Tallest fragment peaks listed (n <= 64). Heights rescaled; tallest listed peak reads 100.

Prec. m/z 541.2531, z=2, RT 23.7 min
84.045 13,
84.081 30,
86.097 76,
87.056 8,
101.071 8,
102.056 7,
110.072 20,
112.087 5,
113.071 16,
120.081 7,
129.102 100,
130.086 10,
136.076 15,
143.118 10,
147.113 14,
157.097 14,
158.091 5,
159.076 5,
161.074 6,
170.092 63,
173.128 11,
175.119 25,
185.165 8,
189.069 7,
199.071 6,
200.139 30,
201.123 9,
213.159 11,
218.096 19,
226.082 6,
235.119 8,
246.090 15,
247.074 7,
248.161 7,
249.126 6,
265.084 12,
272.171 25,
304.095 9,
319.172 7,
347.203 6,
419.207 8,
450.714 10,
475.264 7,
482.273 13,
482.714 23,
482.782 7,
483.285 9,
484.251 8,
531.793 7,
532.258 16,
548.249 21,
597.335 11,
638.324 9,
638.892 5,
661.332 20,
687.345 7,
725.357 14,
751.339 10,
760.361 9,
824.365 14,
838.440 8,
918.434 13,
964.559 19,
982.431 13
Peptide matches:
1. VGTM(diox)IEM(ox)PR (0.90)
Modified residues: dioxidation on M4 and oxidation on M7; Elemental formula: C43H76N12O16S2; Calculated monoisotopic mass: 1080.4944 Da; Mass error: -2.5 ppm; Bond coverage: 8 of 8; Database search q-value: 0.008
Matched peaks: 129.10 is a2, 86.10 is immonium L/I, 272.17 is y2, 175.12 is y1, 482.71 is y8-H2O(2+), 548.25 is y4, 661.33 is y5, 157.10 is b2, 824.37 is y6, 84.05 is immonium E-H2O, 982.43 is y8, 918.43 is y8-CH4SO, 597.34 is y5-CH4SO, 760.36 is y6-CH4SO, 484.25 is y4-CH4SO, 419.21 is y3, 102.06 is immonium E, 112.09 is immonium R-NH3, 158.09 is y1-NH3

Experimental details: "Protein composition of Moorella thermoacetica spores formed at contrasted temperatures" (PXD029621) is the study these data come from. Source organism: Moorella thermoacetica ATCC 39073. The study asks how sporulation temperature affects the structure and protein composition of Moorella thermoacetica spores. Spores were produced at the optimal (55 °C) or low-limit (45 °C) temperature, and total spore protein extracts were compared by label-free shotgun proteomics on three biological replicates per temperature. The sample: strain: ATCC 39073; material: spores; treatment: sporulation at 55 °C; medium: meat liver agar; extract: total spore protein extract. The digestion used trypsin. Fragment spectra were generated by HCD and measured on Exactive Plus.